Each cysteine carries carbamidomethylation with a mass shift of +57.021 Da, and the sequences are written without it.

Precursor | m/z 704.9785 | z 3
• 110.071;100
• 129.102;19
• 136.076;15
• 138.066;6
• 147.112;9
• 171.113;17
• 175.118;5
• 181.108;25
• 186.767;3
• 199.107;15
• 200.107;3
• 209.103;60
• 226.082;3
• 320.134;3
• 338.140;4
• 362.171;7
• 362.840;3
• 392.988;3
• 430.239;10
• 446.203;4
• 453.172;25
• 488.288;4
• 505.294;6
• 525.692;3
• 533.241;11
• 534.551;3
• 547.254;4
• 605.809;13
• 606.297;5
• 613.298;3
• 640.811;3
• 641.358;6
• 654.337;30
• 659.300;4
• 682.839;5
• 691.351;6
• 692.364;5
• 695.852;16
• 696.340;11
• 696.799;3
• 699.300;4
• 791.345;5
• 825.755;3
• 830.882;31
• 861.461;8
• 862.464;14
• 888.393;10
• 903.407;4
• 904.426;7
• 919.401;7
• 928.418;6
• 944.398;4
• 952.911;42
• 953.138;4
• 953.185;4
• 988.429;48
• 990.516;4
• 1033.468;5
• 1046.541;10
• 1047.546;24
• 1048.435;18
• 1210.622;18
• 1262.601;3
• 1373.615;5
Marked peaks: 110.071 -> imm. H; 209.103 -> b2; 988.429 -> y17 2+; 952.911 -> y16 2+; 830.882 -> y14 2+; 181.108 -> a2; 453.172 -> b4; 1048.435 -> y9; 533.241 -> b9 2+; 430.239 -> y4; 888.393 -> y15 2+; 919.401 -> y8; 175.118 -> y1; 1373.615 -> y12; 791.345 -> y7; 338.140 -> b3; 699.300 -> parent-NH3 3+; 944.398 -> y16-NH3 2+; 696.799 -> b12-NH3 2+; 320.134 -> b3-H2O
Possible identities:
- HAEDMRPLDEQSNCPASR: 0.99
Elemental formula: C83H133N29O32S2; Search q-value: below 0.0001; Precursor neutral mass: 2111.914 Da
Probably co-isolated: TPYGQGLADETKK, 2+, precursor 704.36. Ions: 147.112 -> y1; 199.107 -> b2; 362.171 -> b3; 505.294 -> y4; 861.461 -> y8; 1046.541 -> y10

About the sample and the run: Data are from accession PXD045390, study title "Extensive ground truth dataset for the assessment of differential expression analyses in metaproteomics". The peptides come from proteins digested with trypsin. Recorded with HCD fragmentation (instrument: Orbitrap Exploris 480).